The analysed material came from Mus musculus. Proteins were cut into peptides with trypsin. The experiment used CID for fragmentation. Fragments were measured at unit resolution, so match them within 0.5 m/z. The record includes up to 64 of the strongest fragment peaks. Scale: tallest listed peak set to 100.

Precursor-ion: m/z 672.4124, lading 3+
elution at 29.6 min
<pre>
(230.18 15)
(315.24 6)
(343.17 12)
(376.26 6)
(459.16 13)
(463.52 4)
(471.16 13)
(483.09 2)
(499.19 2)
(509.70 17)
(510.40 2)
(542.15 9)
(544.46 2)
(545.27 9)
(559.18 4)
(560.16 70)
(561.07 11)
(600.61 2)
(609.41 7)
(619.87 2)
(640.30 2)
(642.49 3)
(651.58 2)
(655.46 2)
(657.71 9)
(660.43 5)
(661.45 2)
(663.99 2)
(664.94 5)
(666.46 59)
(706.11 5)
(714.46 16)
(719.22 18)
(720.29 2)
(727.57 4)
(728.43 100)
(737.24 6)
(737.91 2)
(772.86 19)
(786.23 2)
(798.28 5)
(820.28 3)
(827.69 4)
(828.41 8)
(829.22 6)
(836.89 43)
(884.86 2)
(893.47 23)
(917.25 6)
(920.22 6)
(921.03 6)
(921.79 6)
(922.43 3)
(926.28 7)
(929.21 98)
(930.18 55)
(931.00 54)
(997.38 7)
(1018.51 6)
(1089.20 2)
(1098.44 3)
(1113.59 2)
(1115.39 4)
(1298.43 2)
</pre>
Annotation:
  315.24 a1
  343.17 b1
  376.26 y1
  459.16 y4++
  463.52 b6++
  471.16 b2
  499.19 b7++
  509.70 y5++ or y10-H2O+++
  542.15 b3
  545.27 y6++
  560.16 y3
  561.07 y3 iso1
  609.41 y7++
  666.46 precursor-H2O+++
  719.22 b9-H2O++
  728.43 b9++
  737.24 y9++
  772.86 y10++
  798.28 b5
  820.28 b11++
  828.41 y11-NH3++ or y11-H2O++
  836.89 y11++
  926.28 b6
  997.38 b7
  1018.51 y5
  1098.44 b8
Rank 1: (+229.16)-IQAQQQATK(+229.16)PSK(+229.16) [99%]
Modifications: a TMT 6/10/11-plex tag on the N-terminus, a TMT 6/10/11-plex tag on K9 and a TMT 6/10/11-plex tag on K12 | Monoisotopic mass: 2014.2144 Da | Intensity explained: 56% | Backbone bonds with an ion: 9 of 11 | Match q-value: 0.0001 | Source protein: SRC kinase signaling inhibitor 1 (Srcin1, Q9QWI6) | Position in protein: 1201-1212 | Neutral mass: 2014.215 Da | Order not shown by the fragments: P10-S11